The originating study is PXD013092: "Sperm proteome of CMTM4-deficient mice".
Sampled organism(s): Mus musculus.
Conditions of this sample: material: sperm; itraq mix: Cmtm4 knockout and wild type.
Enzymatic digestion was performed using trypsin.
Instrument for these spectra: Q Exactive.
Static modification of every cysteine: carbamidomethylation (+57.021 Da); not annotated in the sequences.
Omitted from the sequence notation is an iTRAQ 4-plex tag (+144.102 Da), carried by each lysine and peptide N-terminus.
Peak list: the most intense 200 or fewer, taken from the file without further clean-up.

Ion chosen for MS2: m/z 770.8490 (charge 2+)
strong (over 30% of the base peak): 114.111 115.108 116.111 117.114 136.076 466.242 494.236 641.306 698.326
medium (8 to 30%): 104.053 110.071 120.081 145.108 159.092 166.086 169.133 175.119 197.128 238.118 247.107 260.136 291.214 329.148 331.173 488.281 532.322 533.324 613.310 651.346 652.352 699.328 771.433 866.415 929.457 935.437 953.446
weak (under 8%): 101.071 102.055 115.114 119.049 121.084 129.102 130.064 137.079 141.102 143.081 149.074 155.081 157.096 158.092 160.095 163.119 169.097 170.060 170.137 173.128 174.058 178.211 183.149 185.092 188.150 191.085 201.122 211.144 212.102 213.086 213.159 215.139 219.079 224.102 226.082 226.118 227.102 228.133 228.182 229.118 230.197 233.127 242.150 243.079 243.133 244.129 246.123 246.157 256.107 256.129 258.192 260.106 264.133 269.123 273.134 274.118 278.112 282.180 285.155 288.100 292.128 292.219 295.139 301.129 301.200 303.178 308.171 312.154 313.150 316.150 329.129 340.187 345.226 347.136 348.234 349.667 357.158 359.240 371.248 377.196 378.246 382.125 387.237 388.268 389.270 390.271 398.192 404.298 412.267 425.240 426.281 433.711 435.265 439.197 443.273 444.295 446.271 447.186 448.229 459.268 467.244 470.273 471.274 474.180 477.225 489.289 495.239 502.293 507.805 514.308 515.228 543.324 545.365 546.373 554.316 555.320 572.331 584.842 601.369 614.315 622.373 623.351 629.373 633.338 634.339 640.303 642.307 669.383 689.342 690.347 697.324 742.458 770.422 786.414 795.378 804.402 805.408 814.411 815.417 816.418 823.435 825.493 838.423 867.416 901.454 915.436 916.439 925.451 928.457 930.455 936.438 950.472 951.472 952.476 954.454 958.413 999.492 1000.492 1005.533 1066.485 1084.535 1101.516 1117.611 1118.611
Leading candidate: DAYFGPASMQYF
How sure: 99%
Runners-up: none in contention
Elemental formula: C70[13C]3H97N14[15N]O20S
Mass error: +0.5 ppm
Explained intensity: 57%
Bond coverage: 10 of 11
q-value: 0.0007
Protein match: RIB43A-like with coiled-coils protein 1 (Ribc1, Q9D0B8)
Location: 131-142
Observed mass: 1539.683 Da
Peptide ends: one end was not made by the enzyme
Ions assigned: imm(Y) (136.076); b5 (698.326); b3 (494.236); reporter (117.114); reporter (116.111); a3 (466.242); reporter (115.108); b4 (641.306); reporter (114.111); b2 (331.173); imm(F) (120.081); a4 (613.310); b8-H2O (935.437); imm(M) (104.053); b7 (866.415); y1 (166.086); b1 (260.136); tag ion (145.108); int PAS-H2O (238.118); b8 (953.446); b5 iso1 (699.328); y2 (329.148); int MQ (260.106); int SM-CO (191.085); imm(Y) iso1 (137.079); imm(Q) (101.071); y3-H2O (439.197); int PAS (256.129); int QY-CO (264.133); b8-H2O iso1 (936.438); b3 iso1 (495.239); int PA (169.097); int SM (219.079); b4 iso1 (642.307); a7 (838.423); a8 (925.451); int GPA (226.118); int SMQ (347.136); a2 (303.178); b8 iso1 (954.454); b7 iso1 (867.416); int QY (292.128); int PASMQ (515.228); a4 iso1 (614.315); int GPAS (313.150); b6 (795.378); int GP (155.081); int PA-CO (141.102); a3 iso1 (467.244); reporter (115.114); int SMQ-H2O (329.129); b9-H2O (1066.485); imm(F) iso1 (121.084)